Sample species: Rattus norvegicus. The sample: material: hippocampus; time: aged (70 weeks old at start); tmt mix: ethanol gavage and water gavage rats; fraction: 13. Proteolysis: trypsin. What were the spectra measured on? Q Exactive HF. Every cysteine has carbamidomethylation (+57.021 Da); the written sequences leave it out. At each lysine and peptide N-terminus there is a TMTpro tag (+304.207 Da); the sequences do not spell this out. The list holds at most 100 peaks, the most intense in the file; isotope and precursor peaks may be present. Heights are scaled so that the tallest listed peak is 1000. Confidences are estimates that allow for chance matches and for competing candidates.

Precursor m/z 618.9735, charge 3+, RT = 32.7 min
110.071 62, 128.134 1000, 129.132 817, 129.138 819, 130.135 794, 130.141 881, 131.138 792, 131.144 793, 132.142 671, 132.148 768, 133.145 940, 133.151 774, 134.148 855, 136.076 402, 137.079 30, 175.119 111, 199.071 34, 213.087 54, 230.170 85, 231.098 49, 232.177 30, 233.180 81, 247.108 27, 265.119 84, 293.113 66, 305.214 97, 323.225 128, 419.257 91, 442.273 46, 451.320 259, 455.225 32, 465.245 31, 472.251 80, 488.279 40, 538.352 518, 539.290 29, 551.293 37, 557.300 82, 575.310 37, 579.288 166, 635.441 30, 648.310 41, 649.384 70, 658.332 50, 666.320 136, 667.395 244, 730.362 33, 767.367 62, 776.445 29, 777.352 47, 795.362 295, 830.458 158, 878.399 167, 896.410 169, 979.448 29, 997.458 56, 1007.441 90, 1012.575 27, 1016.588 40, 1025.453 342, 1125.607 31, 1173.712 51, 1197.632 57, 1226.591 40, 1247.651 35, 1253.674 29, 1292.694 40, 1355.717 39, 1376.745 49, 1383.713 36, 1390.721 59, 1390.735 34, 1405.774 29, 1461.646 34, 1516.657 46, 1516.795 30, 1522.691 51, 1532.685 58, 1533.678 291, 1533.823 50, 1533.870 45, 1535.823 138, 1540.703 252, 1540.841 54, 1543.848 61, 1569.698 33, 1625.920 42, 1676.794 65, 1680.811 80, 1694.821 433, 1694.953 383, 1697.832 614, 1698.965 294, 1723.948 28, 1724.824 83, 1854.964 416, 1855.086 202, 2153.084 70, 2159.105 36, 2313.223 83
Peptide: NCSETQ[Deamidated]YESK
Reliability: almost certain
Other contenders: n/a
Chemical formula: C65[13C]14H125N15[15N]4O29S; Precursor mass error: +1.3 ppm; Protein match: 14-3-3 protein gamma (Ywhag, P61983); Protein positions: 111-120; Organism: Rattus norvegicus
Assigned peaks:
- y1 +K, 451.320
- y2 +S, 538.352
- y3 +E, 667.395
- y4 +Y, 830.458
- b1 +N, 419.257
- b2 +C, 579.288
- b3 +S, 666.320
- b4 +E, 795.362
- b5 +T, 896.410
- b6 +Q[Deamidated], 1025.453
- y3-H2O, 649.384
- b3-H2O, 648.310
- b4-H2O, 777.352
- b5-H2O, 878.399
- b6-H2O, 1007.441
- a2, 551.293
- a4, 767.367
- a6, 997.458
- immonium Y, 136.076
- tag ion, 305.214
- reporter, 128.134
- reporter, 129.132
- reporter, 129.138
- reporter, 130.135
- reporter, 130.141
- reporter, 131.138
- reporter, 131.144
- reporter, 132.142
- reporter, 132.148
- reporter, 133.145
- reporter, 133.151
- reporter, 134.148
- immonium Y 13C, 137.079